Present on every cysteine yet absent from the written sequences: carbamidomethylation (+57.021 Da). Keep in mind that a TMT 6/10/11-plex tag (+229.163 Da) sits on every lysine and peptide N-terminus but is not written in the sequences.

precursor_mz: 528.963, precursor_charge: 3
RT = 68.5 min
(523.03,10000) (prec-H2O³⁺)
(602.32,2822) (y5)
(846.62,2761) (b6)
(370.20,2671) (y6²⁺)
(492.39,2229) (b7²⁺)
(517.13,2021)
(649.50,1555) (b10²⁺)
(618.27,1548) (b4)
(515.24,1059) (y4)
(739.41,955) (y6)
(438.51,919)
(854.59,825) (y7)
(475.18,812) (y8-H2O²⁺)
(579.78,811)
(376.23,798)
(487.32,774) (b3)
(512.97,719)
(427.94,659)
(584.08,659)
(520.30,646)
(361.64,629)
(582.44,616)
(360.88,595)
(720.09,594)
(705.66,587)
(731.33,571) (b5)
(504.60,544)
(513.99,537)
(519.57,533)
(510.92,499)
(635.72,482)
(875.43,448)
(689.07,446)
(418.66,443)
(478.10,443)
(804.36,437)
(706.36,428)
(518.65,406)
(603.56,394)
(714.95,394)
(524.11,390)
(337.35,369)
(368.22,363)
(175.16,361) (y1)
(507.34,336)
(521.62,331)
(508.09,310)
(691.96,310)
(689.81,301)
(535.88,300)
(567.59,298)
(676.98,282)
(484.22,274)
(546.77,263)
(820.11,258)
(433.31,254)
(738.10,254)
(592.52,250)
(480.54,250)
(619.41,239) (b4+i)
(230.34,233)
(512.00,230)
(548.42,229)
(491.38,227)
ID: VSAMLDHSNLIR (confident, 99%)
PTMs: only the fixed ones
Molecular formula: C65[13C]4H118N19[15N]O20S
Monoisotopic mass: 1583.8657 Da
Matched intensity: 56%
Backbone bonds with an ion: 8 of 11
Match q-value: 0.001
Stretches of unproven order: V1-A3, N9-L10

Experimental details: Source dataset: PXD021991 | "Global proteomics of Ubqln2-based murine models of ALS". Species in the dataset: Homo sapiens and Mus musculus. Conditions of this sample: material: hippocampus; tmt channels: Ubqln2 knockout and wild type littermates mixed; method: TMT10-plex SPS-MS3, Orbitrap Fusion; fraction: 1. Cleavage enzyme: trypsin. MS/MS fragmentation: CID. Fragment m/z values are accurate only to about 0.5.